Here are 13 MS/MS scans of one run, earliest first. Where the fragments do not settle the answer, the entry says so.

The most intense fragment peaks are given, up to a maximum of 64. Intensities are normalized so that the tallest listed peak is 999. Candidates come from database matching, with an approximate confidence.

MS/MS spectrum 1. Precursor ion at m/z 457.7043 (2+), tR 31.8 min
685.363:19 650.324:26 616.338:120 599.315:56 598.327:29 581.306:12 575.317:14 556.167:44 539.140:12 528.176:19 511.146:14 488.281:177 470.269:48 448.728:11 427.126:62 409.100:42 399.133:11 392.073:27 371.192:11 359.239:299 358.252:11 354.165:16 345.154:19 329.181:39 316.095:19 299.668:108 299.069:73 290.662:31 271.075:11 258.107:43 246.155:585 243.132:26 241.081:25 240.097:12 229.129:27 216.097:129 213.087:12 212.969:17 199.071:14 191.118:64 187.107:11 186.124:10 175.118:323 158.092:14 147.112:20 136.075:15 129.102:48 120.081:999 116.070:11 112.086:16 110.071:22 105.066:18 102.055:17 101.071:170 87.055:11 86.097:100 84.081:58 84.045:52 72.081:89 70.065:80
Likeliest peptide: FC[+47.9847]QELAR
How sure: very likely
Mods: trioxidation on C2
Calculated monoisotopic mass: 913.3964 Da
Precursor error: -2.5 ppm
Bonds covered: 5 of 6
Precursor neutral mass: 913.394 Da
Annotation: 84.045 [Imm-E-H2O], 86.097 [Imm-L/I], 101.071 [Imm-Q], 102.055 [Imm-E], 112.086 [Imm-R-NH3], 120.081 [Imm-F], 158.092 [y1-NH3], 175.118 [y1], 229.129 [y2-NH3], 240.097 [int(QE-H2O)], 243.132 [int(EL)], 246.155 [y2], 258.107 [int(QE)], 271.075 [a2], 299.069 [b2], 299.668 [y5-H2O++], 359.239 [y3], 371.192 [int(QEL)], 399.133 [a3], 409.100 [int(C[+47.9847]QE)], 427.126 [b3], 470.269 [y4-H2O], 488.281 [y4], 528.176 [a4], 539.140 [b4-NH3], 556.167 [b4], 598.327 [y5-H2O], 599.315 [y5-NH3], 616.338 [y5]

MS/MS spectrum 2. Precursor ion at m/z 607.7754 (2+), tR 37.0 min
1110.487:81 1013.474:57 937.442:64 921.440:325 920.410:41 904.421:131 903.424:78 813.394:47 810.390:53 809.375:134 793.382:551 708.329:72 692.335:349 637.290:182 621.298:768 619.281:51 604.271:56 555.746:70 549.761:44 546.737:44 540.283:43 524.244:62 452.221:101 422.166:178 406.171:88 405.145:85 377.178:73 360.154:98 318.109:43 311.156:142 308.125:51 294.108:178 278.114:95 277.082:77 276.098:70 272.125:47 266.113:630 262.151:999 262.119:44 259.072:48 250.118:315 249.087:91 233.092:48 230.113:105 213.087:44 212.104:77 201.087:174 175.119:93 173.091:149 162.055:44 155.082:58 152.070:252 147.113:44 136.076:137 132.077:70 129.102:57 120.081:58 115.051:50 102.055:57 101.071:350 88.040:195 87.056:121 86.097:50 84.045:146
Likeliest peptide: no confident match
Precursor neutral mass: 1213.536 Da

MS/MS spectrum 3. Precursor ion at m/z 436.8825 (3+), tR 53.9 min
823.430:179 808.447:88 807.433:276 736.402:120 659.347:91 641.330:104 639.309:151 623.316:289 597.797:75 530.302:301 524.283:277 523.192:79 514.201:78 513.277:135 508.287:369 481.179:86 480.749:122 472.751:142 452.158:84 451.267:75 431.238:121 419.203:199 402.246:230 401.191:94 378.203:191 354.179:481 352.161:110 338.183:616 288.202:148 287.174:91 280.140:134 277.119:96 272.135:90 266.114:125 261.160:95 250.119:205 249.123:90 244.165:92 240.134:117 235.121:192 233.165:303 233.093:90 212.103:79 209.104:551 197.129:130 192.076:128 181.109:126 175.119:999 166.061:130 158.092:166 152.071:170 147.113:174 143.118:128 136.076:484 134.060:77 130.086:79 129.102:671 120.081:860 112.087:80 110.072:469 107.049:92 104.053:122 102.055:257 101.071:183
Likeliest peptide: NYAH[+15.9949]ALDGLYR
How sure: likely
Precursor neutral mass: 1307.626 Da
Annotation: 110.072 [Imm-H], 112.087 [Imm-R-NH3], 136.076 [Imm-Y], 158.092 [y1-NH3], 175.119 [y1], 250.119 [a2], 338.183 [y2], 451.267 [y3], 480.749 [y8++], 508.287 [y4], 597.797 [y10++], 623.316 [y5], 736.402 [y6], 807.433 [y7]

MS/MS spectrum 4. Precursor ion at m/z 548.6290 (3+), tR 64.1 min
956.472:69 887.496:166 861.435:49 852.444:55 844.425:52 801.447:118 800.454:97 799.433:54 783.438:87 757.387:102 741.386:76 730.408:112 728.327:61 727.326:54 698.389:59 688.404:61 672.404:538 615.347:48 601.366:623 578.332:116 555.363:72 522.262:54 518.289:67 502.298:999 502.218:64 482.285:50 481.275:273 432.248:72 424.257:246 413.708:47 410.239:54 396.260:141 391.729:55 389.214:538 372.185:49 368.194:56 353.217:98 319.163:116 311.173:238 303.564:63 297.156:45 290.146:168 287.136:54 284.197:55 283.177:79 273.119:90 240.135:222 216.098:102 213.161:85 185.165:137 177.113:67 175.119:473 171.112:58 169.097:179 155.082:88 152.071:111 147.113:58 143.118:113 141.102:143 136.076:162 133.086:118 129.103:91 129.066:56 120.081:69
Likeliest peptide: APAAIGP[+15.9949]YSQAVLVDR
How sure: likely
Precursor neutral mass: 1642.865 Da
Annotation: 136.076 [Imm-Y], 141.102 [a2], 143.118 [int(IG-CO)], 169.097 [b2], 171.112 [int(IG)], 175.119 [y1], 185.165 [int(VL-CO)], 213.161 [int(VL)], 216.098 [int(SQ)], 240.135 [b3], 273.119 [y2-NH3], 283.177 [a4], 284.197 [int(AVL)], 287.136 [int(SQA)], 290.146 [y2], 311.173 [b4], 353.217 [int(PAAI)], 372.185 [y3-NH3], 389.214 [y3], 391.729 [y7-H2O++], 396.260 [a5], 410.239 [int(PAAIG)], 424.257 [b5], 481.275 [b6], 502.298 [y4], 601.366 [y5], 672.404 [y6], 757.387 [b8], 783.438 [y7-NH3], 800.454 [y7], 844.425 [b9], 887.496 [y8]

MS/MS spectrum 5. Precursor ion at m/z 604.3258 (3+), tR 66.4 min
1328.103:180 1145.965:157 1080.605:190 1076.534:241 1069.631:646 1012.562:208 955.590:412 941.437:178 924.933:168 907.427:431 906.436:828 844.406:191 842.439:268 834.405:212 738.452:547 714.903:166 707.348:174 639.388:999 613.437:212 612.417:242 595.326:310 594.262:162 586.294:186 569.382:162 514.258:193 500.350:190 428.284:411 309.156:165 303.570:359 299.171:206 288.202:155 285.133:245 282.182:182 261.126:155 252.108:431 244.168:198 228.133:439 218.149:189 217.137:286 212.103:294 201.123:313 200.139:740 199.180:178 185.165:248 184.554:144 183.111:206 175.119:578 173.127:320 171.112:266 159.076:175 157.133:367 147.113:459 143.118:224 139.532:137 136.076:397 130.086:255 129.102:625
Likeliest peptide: NLASQTQESIVPNPLAK with an M+1 precursor
How sure: very likely
Other candidates: NLASQTQ[+0.9840]ESIVPNPLAK [long shot]
Either deamidation, or the instrument picked a heavier isotope.
Mods: none
Calculated monoisotopic mass: 1808.9632 Da
Bonds covered: 8 of 16
Precursor neutral mass: 1809.956 Da (M+1 peak)
Annotation for the first candidate: 129.102 [y1-H2O], 130.086 [y1-NH3], 147.113 [y1], 200.139 [a2], 201.123 [y2-NH3], 218.149 [y2], 228.133 [b2], 282.182 [int(PLA)], 299.171 [b3], 309.156 [int(PNP)], 428.284 [y4], 514.258 [b5], 639.388 [y6], 738.452 [y7], 941.437 [b9-H2O]

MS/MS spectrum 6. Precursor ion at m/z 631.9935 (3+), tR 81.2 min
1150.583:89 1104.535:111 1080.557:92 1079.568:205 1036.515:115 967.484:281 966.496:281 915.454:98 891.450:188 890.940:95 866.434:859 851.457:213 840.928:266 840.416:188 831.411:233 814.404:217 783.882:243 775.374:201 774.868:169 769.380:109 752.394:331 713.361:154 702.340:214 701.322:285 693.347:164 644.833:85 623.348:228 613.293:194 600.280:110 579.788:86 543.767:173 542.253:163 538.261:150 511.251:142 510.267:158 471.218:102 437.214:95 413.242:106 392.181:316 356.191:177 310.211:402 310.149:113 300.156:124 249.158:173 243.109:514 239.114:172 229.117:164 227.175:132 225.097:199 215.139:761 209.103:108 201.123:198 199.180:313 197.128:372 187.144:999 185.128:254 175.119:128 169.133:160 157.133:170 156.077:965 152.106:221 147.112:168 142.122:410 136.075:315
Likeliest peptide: LTLYDIAHTPGVAADLSH
How sure: near certain
Mods: none
Calculated monoisotopic mass: 1892.9632 Da
Precursor error: -2.4 ppm
Bonds covered: 15 of 17
Precursor neutral mass: 1892.959 Da
Peptide ends: one end was not made by the enzyme
Annotation: 136.075 [Imm-Y], 156.077 [y1], 157.133 [int(IA-CO)], 185.128 [int(IA)], 187.144 [a2], 197.128 [b2-H2O], 201.123 [int(LS)], 209.103 [int(AH)], 215.139 [b2], 225.097 [y2-H2O], 229.117 [int(DI)], 239.114 [int(HT)], 243.109 [y2], 300.156 [int(DIA)], 310.149 [int(AHT)], 310.211 [b3-H2O], 356.191 [y3], 392.181 [int(LYD)], 437.214 [int(DIAH)], 471.218 [y4], 511.251 [int(PGVAAD)], 542.253 [y5], 543.767 [y11-H2O++], 613.293 [y6], 644.833 [y13++], 693.347 [y14-H2O++], 702.340 [y14++], 769.380 [y8], 774.868 [y15-H2O++], 775.374 [y15-H2O++ 13C], 783.882 [y15++], 831.411 [y16-H2O++], 840.416 [y16++], 866.434 [y9], 890.940 [y17++], 967.484 [y10], 1104.535 [y11]

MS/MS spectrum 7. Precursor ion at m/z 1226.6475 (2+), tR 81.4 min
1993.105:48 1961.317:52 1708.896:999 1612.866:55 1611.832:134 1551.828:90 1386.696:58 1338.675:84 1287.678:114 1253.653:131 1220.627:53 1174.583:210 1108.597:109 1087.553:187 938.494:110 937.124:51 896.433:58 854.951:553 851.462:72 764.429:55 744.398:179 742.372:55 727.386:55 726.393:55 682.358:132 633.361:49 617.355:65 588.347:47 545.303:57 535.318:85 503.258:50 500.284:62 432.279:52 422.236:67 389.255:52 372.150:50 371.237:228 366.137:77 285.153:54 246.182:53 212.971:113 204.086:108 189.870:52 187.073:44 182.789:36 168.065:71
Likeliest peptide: IFGVGAAQPPQVLSPTFGAQDPVR
How sure: very likely
Mods: none
Calculated monoisotopic mass: 2451.2910 Da
Precursor error: -4.3 ppm
Bonds covered: 9 of 23
Precursor neutral mass: 2451.280 Da
Peptide ends: one end was not made by the enzyme
Annotation: 285.153 [int(GVGA)], 371.237 [y3], 372.150 [int(GAQD)], 422.236 [int(PPQV)], 535.318 [int(PPQVL)], 545.303 [b6], 726.393 [b8-H2O], 727.386 [b8-NH3], 742.372 [y7], 744.398 [b8], 854.951 [y16++], 938.494 [b10], 1087.553 [y10], 1174.583 [y11], 1287.678 [y12], 1611.832 [y15], 1708.896 [y16]

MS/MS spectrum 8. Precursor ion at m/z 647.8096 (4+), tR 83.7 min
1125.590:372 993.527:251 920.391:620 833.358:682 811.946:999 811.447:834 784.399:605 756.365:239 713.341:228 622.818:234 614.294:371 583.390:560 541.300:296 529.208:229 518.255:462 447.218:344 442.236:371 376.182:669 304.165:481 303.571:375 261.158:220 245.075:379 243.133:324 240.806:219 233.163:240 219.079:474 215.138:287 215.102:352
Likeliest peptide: FGVVLTEHVAAAEVDESGEEAAGGDK with an M+1 precursor
How sure: very likely
Mods: none
Calculated monoisotopic mass: 2586.2086 Da
Bonds covered: 7 of 25
Precursor neutral mass: 2587.209 Da (M+1 peak)
Annotation: 304.165 [b3], 376.182 [y4], 442.236 [b8++], 447.218 [y5], 518.255 [y6], 833.358 [y9], 920.391 [y10]

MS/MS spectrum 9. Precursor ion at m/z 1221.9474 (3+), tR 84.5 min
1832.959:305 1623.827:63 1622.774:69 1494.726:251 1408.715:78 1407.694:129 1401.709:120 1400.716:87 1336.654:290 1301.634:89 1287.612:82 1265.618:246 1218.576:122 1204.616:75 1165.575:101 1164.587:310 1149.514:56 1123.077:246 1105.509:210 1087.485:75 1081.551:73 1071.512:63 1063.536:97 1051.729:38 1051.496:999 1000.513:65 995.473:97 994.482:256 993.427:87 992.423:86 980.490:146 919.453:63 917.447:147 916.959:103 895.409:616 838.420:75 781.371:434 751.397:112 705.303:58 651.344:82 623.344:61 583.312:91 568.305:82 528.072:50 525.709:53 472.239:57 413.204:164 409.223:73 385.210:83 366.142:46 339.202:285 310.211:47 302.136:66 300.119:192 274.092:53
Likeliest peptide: TEAVFGEEELITVPSDIPLQSAATLGVNPC[+71.0371]TAYR with an M+1 precursor
How sure: near certain
Mods: propionamide on C30
Calculated monoisotopic mass: 3661.8185 Da
Bonds covered: 18 of 33
Precursor neutral mass: 3662.820 Da (M+1 peak)
Annotation: 300.119 [int(PSD)], 302.136 [b3], 339.202 [int(PLQ)], 385.210 [int(TVPS)], 409.223 [y3], 413.204 [int(PSDI)], 568.305 [int(PLQSAA)], 623.344 [int(PSDIPL)], 781.371 [y6], 895.409 [y7], 916.959 [y17++], 992.423 [b9], 993.427 [b9 13C], 994.482 [y8], 1051.496 [y9], 1087.485 [b10-H2O], 1105.509 [b10], 1123.077 [y21++], 1164.587 [y10], 1218.576 [b11], 1265.618 [y11], 1301.634 [b12-H2O], 1336.654 [y12], 1400.716 [y26++], 1407.694 [y13], 1494.726 [y14], 1622.774 [y15], 1832.959 [y17]

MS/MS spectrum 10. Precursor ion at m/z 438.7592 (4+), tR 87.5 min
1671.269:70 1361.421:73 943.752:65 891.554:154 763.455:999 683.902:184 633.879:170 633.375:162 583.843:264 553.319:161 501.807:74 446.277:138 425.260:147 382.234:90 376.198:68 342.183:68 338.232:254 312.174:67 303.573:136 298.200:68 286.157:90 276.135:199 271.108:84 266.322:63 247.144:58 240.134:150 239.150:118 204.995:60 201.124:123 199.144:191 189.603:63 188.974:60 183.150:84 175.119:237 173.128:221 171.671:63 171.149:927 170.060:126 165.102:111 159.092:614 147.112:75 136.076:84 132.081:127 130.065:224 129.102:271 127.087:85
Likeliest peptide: VVWTVFQKPIQLHR with an M+1 precursor
How sure: near certain
Mods: none
Calculated monoisotopic mass: 1750.0042 Da
Bonds covered: 10 of 13
Precursor neutral mass: 1751.008 Da (M+1 peak)
Annotation: 159.092 [Imm-W], 171.149 [a2], 173.128 [int(TV-CO)], 175.119 [y1], 199.144 [b2], 201.124 [int(TV)], 247.144 [int(VF)], 276.135 [int(FQ)], 312.174 [y2], 382.234 [y6++], 425.260 [y3], 446.277 [y7++], 553.319 [y4], 583.843 [y9++], 633.375 [y10++], 633.879 [y10++ 13C], 683.902 [y11++], 763.455 [y6], 891.554 [y7]

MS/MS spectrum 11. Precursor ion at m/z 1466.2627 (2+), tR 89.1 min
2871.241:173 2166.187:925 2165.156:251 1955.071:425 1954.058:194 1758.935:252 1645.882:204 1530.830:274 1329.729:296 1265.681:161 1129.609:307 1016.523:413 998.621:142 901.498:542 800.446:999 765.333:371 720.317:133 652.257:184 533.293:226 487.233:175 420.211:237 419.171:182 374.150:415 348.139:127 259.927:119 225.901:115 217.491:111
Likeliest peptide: FMC[+71.0371]AQLPNPVLDSISIIDTPGILSGEK with an M+2 precursor
How sure: very likely
Mods: propionamide on C3
Calculated monoisotopic mass: 2928.4977 Da
Bonds covered: 10 of 26
Precursor neutral mass: 2930.511 Da (M+2 peak)
Annotation: 374.150 [int(C[+71.0371]AQ)], 420.211 [y4], 487.233 [int(C[+71.0371]AQL)], 533.293 [y5], 652.257 [b5], 765.333 [b6], 800.446 [y8], 901.498 [y9], 1016.523 [y10], 1129.609 [y11], 1329.729 [y13], 1954.058 [y19], 1955.071 [y19 13C], 2165.156 [y21]

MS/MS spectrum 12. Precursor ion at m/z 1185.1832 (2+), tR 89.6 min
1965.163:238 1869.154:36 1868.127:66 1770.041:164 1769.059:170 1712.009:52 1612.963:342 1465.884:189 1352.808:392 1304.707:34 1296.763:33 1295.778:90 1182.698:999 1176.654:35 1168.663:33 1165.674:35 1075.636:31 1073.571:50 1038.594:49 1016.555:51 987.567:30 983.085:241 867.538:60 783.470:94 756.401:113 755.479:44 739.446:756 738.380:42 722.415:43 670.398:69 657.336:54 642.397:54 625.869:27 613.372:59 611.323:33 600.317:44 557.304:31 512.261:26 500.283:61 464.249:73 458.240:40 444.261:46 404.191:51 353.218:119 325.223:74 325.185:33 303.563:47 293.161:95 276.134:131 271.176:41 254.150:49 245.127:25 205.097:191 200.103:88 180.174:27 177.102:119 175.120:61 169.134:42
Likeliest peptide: GFAQPVGVFLGIPFAKPPLGSLR with an M+1 precursor
How sure: near certain
Mods: none
Calculated monoisotopic mass: 2367.3467 Da
Bonds covered: 15 of 22
Precursor neutral mass: 2368.352 Da (M+1 peak)
Annotation: 175.120 [y1], 177.102 [a2], 200.103 [int(AQ)], 205.097 [b2], 245.127 [int(PF)], 254.150 [int(PVG)], 271.176 [y2-NH3], 276.134 [b3], 325.185 [int(QPV)], 353.218 [int(PVGV)], 404.191 [b4], 444.261 [int(PFAK)], 500.283 [int(PVGVF)], 600.317 [b6], 613.372 [int(PVGVFL)], 642.397 [y6], 657.336 [b7], 722.415 [y7-NH3], 738.380 [b8-H2O], 739.446 [y7], 756.401 [b8], 867.538 [y8], 983.085 [y19++], 1016.555 [b10], 1038.594 [y20-NH3++], 1073.571 [b11], 1165.674 [y11-NH3], 1168.663 [b12-H2O], 1182.698 [y11], 1295.778 [y12], 1352.808 [y13], 1465.884 [y14], 1612.963 [y15], 1712.009 [y16], 1769.059 [y17], 1868.127 [y18], 1965.163 [y19]

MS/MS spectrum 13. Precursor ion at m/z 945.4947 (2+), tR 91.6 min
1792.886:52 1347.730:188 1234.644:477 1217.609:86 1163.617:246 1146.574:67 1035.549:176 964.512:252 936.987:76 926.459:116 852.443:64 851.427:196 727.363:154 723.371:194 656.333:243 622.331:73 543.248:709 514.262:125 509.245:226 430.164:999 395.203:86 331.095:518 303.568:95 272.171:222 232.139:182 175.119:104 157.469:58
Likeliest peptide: none found
Precursor neutral mass: 1888.975 Da

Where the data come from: Origin (species): Bos taurus. Experimental condition: strain: German Holstein; material: kidney cortex and medulla; medium: total mixed ration, 15% crude protein. Proteins were digested with trypsin. Note that the instrument was Q Exactive HF.